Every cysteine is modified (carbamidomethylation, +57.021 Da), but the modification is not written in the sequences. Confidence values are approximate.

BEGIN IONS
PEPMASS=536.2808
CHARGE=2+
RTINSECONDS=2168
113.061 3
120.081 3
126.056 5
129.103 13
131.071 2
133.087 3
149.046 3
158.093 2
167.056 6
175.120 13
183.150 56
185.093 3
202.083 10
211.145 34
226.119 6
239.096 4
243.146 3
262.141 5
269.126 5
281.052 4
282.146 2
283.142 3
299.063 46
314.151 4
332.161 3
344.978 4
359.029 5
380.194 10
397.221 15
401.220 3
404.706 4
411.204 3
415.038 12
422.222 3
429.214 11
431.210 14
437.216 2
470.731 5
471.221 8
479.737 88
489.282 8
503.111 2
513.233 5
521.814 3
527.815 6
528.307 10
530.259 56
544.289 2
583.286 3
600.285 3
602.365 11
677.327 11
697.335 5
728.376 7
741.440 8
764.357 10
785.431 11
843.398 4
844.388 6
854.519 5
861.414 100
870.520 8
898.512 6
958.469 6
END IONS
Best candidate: LPPSFPGNKD
Confidence: confident, 99%
Precursor error: +6.9 ppm
Explained intensity: 64%
Backbone bonds with an ion: 6 of 9
Species: Homo sapiens
Residues the ladder does not order: P6-N8, K9-D10
What each peak is: 262.141 = y2 +KD; 530.259 = y5 +PGN; 677.327 = y6 +F; 764.357 = y7 +S; 861.414 = y8 +P; 431.210 = y8 2+; 958.469 = y9 +P; 479.737 = y9 2+; 211.145 = b2 +LP; 513.233 = y5-NH3; 843.398 = y8-H2O; 844.388 = y8-NH3; 470.731 = y9-H2O 2+; 471.221 = y9-NH3 2+; 183.150 = a2; 185.093 = int PS; 243.146 = int NK; 269.126 = int PGN; 282.146 = int PPS; 314.151 = int PSF-H2O; 332.161 = int PSF; 397.221 = int PGNK; 429.214 = int PPSF; 583.286 = int PPSFPG; 600.285 = int PSFPGN; 120.081 = imm F

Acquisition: The sample under study is from Homo sapiens. Peptides were fragmented with HCD.